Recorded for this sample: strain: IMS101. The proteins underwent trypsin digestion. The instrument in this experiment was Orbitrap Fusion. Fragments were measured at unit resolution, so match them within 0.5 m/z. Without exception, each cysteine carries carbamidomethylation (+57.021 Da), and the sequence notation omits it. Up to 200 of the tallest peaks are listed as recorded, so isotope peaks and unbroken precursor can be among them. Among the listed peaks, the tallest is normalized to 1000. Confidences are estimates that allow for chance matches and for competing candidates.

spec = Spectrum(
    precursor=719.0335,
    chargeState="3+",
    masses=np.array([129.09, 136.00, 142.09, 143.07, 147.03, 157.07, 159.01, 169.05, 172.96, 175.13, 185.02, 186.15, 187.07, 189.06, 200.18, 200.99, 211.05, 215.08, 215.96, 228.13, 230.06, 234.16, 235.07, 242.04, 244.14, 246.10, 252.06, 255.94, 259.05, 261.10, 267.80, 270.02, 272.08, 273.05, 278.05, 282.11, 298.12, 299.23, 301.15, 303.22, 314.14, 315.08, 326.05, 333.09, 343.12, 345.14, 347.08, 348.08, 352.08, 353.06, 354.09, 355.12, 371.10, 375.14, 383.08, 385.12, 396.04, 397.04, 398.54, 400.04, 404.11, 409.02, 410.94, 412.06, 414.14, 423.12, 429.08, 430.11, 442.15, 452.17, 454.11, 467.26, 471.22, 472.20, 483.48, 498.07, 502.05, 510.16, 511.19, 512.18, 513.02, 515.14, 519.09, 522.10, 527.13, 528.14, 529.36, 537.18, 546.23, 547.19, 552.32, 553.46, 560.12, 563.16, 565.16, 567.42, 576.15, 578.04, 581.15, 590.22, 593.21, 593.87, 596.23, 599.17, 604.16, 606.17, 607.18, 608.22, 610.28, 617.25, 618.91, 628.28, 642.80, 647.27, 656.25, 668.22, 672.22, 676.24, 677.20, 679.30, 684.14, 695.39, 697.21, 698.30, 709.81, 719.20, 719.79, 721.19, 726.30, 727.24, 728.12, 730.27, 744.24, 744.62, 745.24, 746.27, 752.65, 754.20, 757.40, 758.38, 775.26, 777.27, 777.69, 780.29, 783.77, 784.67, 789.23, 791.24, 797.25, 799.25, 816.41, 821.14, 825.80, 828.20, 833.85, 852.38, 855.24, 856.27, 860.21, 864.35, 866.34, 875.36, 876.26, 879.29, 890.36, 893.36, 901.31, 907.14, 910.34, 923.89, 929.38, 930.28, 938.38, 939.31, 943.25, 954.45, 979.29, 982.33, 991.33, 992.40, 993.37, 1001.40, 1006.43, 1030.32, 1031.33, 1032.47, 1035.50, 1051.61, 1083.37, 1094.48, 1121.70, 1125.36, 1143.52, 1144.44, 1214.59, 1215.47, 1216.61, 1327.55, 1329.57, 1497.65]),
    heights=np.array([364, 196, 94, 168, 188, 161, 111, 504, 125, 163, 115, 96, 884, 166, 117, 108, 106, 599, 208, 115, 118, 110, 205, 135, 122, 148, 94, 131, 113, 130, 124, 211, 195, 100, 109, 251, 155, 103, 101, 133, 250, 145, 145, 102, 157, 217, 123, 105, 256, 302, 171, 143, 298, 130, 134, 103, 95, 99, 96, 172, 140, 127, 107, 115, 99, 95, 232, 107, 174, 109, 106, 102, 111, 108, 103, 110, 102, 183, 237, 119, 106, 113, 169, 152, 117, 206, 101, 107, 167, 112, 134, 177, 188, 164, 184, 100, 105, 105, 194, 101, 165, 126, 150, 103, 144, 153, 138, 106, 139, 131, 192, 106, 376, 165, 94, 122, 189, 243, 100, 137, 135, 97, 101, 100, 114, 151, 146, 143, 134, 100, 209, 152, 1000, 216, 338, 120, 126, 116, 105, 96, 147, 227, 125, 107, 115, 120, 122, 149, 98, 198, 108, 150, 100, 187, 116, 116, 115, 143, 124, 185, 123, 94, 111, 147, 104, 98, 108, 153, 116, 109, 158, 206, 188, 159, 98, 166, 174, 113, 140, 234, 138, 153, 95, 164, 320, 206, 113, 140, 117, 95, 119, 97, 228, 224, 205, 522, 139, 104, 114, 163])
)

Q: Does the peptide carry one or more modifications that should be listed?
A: None to report.

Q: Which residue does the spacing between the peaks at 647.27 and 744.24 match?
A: Gap: 96.97 | Match: proline (P) | Residue mass: 97.05

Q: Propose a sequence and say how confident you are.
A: DVVGMGTPALALTGQPHFESK [very high]

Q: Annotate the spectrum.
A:
129.09,y1-H2O
147.03,y1
187.07,a2
215.08,b2
234.16,y2
314.14,b3
353.06,b4-H2O
371.10,b4
471.22,b10++
510.16,y4
642.80,b14++
647.27,y5
744.24,y6
757.40,b8
929.38,y8
1143.52,y10
1214.59,y11

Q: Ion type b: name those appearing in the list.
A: b2, b3, b4, b8, b10 and b14.